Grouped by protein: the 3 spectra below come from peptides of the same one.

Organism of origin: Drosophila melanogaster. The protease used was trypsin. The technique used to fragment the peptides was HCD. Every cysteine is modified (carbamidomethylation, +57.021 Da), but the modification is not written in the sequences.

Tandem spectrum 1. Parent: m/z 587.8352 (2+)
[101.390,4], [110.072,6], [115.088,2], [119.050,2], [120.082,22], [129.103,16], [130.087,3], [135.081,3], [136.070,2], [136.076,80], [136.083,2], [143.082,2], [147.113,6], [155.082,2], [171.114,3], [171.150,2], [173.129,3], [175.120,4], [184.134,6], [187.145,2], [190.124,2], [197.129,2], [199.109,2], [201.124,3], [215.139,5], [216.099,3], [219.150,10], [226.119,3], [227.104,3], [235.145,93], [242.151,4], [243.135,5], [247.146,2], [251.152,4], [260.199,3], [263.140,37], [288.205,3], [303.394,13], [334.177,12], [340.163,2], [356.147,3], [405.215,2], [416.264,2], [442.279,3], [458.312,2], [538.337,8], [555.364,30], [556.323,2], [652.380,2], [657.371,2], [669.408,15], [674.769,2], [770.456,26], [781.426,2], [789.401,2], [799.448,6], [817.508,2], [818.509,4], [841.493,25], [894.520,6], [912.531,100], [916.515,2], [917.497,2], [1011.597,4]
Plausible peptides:
1. YVAATNPGIRL, almost certain
What each peak is:
288.205	y2 +RL
458.312	y4 +GI
555.364	y5 +P
669.408	y6 +N
770.456	y7 +T
841.493	y8 +A
912.531	y9 +A
1011.597	y10 +V
263.140	b2 +YV
334.177	b3 +A
405.215	b4 +A
538.337	y5-NH3
652.380	y6-NH3
894.520	y9-H2O
235.145	a2
115.088	int. AA-CO
143.082	int. AA
155.082	int. PG
171.114	int. VA
216.099	int. TN
242.151	int. VAA
136.076	Imm-Y

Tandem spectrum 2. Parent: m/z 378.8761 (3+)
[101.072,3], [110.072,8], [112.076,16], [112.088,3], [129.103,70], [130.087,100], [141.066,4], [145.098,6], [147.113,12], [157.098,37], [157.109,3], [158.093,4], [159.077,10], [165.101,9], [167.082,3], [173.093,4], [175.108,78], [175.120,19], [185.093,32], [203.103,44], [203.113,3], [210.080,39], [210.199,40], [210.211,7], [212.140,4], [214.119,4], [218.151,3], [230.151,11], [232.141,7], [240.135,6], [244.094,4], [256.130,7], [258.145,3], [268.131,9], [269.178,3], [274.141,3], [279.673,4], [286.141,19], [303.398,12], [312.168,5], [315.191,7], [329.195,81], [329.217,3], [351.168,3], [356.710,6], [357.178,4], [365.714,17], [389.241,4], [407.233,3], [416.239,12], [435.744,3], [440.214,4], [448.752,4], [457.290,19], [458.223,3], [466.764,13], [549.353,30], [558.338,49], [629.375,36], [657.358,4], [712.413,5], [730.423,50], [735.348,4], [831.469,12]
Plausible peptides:
1. TTTTTATKPGR, almost certain
What each peak is:
175.120	y1 +R
232.141	y2 +G
329.195	y3 +P
165.101	y3^2
457.290	y4 +K
558.338	y5 +T
279.673	y5^2
629.375	y6 +A
315.191	y6^2
730.423	y7 +T
365.714	y7^2
831.469	y8 +T
416.239	y8^2
466.764	y9^2 +T
203.103	b2 +TT
157.109	y1-H2O
158.093	y1-NH3
312.168	y3-NH3
712.413	y7-H2O
356.710	y7-H2O^2
407.233	y8-H2O^2
185.093	b2-H2O
286.141	b3-H2O
175.108	a2
145.098	int. TA-CO
173.093	int. TA
212.140	int. TK-H2O
230.151	int. TK
256.130	int. TTA-H2O
274.141	int. TTA
112.088	Imm-R-NH3

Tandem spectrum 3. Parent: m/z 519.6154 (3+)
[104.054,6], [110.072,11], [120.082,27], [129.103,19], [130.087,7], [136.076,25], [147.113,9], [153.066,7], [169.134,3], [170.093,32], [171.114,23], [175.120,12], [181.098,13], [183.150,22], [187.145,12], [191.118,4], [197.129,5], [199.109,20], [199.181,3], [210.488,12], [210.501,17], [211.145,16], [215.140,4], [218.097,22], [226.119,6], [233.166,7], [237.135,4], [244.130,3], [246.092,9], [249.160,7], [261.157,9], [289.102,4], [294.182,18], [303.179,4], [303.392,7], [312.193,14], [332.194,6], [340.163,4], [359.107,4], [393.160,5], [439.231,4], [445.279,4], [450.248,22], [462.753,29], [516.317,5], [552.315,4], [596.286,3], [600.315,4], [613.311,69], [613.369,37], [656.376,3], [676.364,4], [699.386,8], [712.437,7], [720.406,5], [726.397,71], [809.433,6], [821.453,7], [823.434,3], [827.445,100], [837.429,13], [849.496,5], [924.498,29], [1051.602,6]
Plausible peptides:
1. NMFLTTHVPALANK, almost certain
What each peak is:
147.113	y1 +K
261.157	y2 +N
332.194	y3 +A
445.279	y4 +L
516.317	y5 +A
613.369	y6 +P
712.437	y7 +V
849.496	y8 +H
1051.602	y10 +TT
656.376	y12^2 +FL
246.092	b2 +NM
393.160	b3 +F
129.103	y1-H2O
130.087	y1-NH3
244.130	y2-NH3
218.097	a2
340.163	int. TTH
439.231	int. TTHV
104.054	Imm-M
110.072	Imm-H
120.082	Imm-F
Probable co-eluting peptide: LPTLYFQR, 2+, precursor 519.30. Ions: y1 175.120, b2 211.145, y2 303.179, b3 312.193, y3 450.248, y4 613.311, y5 726.397, y6 827.445, y7 924.498

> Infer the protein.
HL04814p (slf, Q8SZK9).

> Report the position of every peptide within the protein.
TTTTTATKPGR (22-32), NMFLTTHVPALANK (55-68), YVAATNPGIRL (221-231).

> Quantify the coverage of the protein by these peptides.
Sequence coverage: 36/231 residues, 16%.